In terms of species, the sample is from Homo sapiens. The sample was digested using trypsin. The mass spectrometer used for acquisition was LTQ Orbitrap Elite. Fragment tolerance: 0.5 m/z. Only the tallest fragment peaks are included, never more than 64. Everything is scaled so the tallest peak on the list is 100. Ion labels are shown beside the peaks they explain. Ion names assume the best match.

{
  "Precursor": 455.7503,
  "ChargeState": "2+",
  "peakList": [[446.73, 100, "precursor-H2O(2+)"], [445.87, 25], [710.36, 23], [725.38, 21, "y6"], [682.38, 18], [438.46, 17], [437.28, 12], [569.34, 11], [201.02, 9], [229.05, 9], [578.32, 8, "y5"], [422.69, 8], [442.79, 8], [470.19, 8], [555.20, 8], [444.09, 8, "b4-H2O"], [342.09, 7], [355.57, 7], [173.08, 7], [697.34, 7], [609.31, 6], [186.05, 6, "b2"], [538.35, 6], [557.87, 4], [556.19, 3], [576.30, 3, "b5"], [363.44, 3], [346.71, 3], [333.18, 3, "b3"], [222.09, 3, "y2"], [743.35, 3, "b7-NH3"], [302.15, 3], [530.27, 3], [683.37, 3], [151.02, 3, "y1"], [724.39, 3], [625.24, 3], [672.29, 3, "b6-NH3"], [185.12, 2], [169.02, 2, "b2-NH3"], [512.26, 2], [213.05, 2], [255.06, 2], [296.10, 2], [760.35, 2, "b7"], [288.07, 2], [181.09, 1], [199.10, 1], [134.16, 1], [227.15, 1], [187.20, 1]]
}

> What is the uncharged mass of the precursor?
From (m/z − 1.00728) × 2 we get 909.486 Da.

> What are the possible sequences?
ANFENLAK(+4.03), firm, 98%

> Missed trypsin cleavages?
No.

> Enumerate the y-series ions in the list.
y1, y2, y5 and y6.

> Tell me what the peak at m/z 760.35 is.
m/z 760.35 is identified as b7, representing the first 7 residues (ANFENLA), charge 1+.

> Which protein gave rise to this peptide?
Src substrate cortactin (CTTN, Q14247), residues 352 to 359.